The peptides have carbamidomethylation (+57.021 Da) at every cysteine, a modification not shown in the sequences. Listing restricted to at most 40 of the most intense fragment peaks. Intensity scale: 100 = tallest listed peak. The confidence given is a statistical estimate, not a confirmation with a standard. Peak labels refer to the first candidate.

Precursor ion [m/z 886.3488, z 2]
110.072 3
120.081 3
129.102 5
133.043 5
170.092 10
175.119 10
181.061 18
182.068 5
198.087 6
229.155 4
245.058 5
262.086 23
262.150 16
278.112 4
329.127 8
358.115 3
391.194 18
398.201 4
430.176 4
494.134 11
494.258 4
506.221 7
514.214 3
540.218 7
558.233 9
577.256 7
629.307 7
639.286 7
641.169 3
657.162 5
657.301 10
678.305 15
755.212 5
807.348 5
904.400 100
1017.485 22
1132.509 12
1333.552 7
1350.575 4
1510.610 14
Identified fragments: 175.119 y1 | 262.150 y2 | 391.194 y3 | 506.221 y4 | 577.256 y5 | 678.305 y6 | 807.348 y7 | 904.400 y8 | 1017.485 y9 | 1132.509 y10 | 1350.575 y11 | 1510.610 y12 | 262.086 b2 | 755.212 b5 | 1333.552 y11-NH3 | 198.087 b2-CH4SO | 245.058 b2-NH3 | 358.115 b3-CH4SO | 494.134 CW[+31.9898]D internal | 514.214 PETAD internal | 641.169 M[+15.9949]CW[+31.9898]D internal | 133.043 C(cam) immonium
Rank 1: NM[+15.9949]CW[+31.9898]DLPETADESR, 0.90
Modifications: oxidation on M2 and dioxidation on W4
Intensity explained: 72%
Measured neutral mass: 1770.683 Da

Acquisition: Species listed for the study: Spodoptera frugiperda and Trichoplusia ni. Sample conditions: strain: Sf21; material: cells; extract: tryptic peptides, high pH reversed-phase prefractionated; method: MaxQuant Andromeda peak list, HCD FTMS. The sample was digested using trypsin. Multiply charged fragments may be listed at their singly charged m/z, since the data were charge-deconvoluted.